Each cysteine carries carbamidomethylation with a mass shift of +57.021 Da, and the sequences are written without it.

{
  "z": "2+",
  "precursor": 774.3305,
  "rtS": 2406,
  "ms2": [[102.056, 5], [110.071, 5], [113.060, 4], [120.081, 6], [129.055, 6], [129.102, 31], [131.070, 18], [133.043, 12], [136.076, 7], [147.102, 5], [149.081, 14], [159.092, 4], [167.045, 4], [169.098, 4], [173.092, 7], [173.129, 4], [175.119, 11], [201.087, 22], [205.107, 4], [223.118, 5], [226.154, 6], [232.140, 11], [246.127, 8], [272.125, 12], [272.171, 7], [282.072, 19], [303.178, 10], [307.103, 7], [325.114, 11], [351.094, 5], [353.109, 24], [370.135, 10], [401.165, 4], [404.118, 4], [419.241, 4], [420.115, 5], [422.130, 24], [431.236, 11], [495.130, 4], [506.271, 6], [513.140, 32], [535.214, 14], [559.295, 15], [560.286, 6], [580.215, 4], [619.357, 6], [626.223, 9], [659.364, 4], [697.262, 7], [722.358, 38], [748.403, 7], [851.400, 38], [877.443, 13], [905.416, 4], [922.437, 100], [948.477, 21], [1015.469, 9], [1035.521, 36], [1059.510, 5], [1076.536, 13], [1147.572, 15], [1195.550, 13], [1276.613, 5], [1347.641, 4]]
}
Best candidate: SGDACIAEYQQAGR, carrying a sodium ion in place of a proton (+21.982 Da) at an undetermined site
Posterior probability: 90%
Other contenders: -
Taxon: Escherichia coli
Explained peaks: Imm-E (102.056) | Imm-C(cam) (133.043) | Imm-Y (136.076) | internal AE-CO (173.092) | y1 (175.119) | internal AE (201.087) | y2 (232.140) | b3 (282.072) | y3 (303.178) | a4 (325.114) | b4 (353.109) | y4 (431.236) | b5-H2O (495.130) | b5 (513.140) | y5 (559.295) | b6 (626.223) | b7 (697.262) | y6 (722.358) | y7 (851.400) | y8-NH3 (905.416) | y8 (922.437) | y9 (1035.521) | y10 (1195.550)

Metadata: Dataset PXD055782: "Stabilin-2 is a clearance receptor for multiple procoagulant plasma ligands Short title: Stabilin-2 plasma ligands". The biological material was derived from Homo sapiens. Sample details: material: cultured cells incubated with human plasma; treatment: human plasma and biotin (TurboID proximity labeling); extract: streptavidin pull-down of biotinylated proteins. The sample was digested using trypsin. MS/MS on Q Exactive, fragmentation by HCD.